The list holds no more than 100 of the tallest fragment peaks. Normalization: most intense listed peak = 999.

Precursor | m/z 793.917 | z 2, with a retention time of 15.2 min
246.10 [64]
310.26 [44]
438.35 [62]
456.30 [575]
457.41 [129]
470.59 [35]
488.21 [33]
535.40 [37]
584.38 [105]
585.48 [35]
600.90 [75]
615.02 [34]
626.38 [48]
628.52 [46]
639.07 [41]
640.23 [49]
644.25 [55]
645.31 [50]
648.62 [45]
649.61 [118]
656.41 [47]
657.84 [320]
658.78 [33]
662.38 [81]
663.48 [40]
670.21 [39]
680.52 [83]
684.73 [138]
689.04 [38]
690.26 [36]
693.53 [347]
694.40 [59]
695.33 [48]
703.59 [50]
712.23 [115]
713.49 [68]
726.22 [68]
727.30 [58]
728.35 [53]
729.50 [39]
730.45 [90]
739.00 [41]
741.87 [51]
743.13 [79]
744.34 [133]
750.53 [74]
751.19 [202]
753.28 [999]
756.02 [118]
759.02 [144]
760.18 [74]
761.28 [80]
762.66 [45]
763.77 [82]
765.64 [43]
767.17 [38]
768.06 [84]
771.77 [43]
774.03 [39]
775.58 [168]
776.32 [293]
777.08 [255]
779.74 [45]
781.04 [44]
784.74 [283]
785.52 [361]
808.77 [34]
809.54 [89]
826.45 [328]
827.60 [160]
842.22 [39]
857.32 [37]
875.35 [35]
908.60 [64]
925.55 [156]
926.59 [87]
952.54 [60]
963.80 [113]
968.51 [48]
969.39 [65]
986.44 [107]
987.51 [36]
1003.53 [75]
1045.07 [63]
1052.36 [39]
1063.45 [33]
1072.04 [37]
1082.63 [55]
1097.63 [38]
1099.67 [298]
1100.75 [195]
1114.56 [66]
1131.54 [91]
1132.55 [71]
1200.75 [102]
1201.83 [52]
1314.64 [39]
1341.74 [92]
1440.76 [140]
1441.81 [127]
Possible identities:
1. SNANTC[Propionamide]VNQKPIVK - 0.99
Formula: C66H115N21O22S
Theoretical neutral mass: 1585.8246 Da
Matched intensity: 47%
Bond coverage: 11 of 13
Order not shown by the fragments: S1-N2, P11-I12
Fragment annotation: y2+ (246.10); y4-H2O+ (438.35); y4+ (456.30); y4+ iso1 (457.41); b5+ (488.21); y5+ (584.38); y5+ iso1 (585.48); y10++ (600.90); b6-H2O+ (644.25); y11++ (657.84); b6+ (662.38); b6+ iso1 (663.48); y12++ (693.53); b7-NH3+ (744.34); b7+ (761.28); prec-H2O++ (784.74); y7-NH3+ (809.54); y7+ (826.45); y7+ iso1 (827.60); b8-H2O+ (857.32); b8+ (875.35); y8-NH3+ (908.60); y8+ (925.55); y8+ iso1 (926.59); b9-NH3+ (986.44); b9-NH3+ iso1 (987.51); b9+ (1003.53); y9-NH3+ (1082.63); y9+ (1099.67); y9+ iso1 (1100.75); b10-NH3+ (1114.56); b10+ (1131.54); b10+ iso1 (1132.55); y10+ (1200.75); y10+ iso1 (1201.83); y11+ (1314.64); b12+ (1341.74); b13+ (1440.76); b13+ iso1 (1441.81)

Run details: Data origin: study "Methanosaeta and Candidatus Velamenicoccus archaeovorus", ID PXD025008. Sample conditions: run type: fraction series; organism: Methanosaeta and Candidatus Velamenicoccus archaeovorus (enrichment culture); material: cells; medium: methanogenic medium with limonene as carbon source; fraction: gel slice 02. The enzyme used for digestion was trypsin. The mass spectrometer used was LTQ Orbitrap Velos, with CID as the fragmentation method. The fragment scans are low resolution (about ±0.5 m/z).